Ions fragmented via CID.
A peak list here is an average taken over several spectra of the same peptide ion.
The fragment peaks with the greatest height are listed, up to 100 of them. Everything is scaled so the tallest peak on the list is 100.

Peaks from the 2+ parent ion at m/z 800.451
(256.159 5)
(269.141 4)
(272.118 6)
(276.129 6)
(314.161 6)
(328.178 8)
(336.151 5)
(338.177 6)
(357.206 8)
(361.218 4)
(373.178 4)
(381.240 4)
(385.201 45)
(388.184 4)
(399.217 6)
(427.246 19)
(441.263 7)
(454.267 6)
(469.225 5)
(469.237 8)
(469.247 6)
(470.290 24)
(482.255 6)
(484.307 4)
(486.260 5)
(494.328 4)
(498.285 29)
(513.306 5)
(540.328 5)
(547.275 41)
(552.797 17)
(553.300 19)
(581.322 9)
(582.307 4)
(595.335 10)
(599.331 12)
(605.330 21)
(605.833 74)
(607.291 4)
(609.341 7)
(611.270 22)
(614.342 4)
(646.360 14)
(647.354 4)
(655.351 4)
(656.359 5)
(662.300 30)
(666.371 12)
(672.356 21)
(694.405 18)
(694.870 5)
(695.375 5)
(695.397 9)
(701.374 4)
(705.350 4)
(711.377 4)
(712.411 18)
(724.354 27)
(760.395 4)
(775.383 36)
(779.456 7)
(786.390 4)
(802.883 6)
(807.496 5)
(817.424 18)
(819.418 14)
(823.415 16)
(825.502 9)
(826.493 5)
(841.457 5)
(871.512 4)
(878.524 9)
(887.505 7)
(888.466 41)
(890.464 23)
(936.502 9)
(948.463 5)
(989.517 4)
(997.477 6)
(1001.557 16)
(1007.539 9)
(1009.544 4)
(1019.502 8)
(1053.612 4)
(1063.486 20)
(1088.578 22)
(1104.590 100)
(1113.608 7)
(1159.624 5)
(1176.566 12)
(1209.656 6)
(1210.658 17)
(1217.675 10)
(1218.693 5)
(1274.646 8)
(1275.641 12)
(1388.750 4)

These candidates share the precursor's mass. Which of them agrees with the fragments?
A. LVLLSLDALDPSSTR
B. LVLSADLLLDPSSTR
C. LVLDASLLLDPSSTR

Option C: LVLDASLLLDPSSTR.

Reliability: very high, 99%
Assigned peaks:
ion	m/z
y5	547.275
y6 +D	662.300
y7 +L	775.383
y8 +L	888.466
y9 +L	1001.557
y10 +S	1088.578
y11 +A	1159.624
y12 +D	1274.646
b4	441.263
b6 +AS	599.331
b7 +L	712.411
b8 +L	825.502
b10 +LD	1053.612
b6-H2O	581.322
b7-H2O	694.405
b8-H2O	807.496
int PSS	272.118
int VLD	328.178
int VLDA	399.217
b7-H2O M+1	695.397
b8 M+1	826.493
y12 M+1	1275.641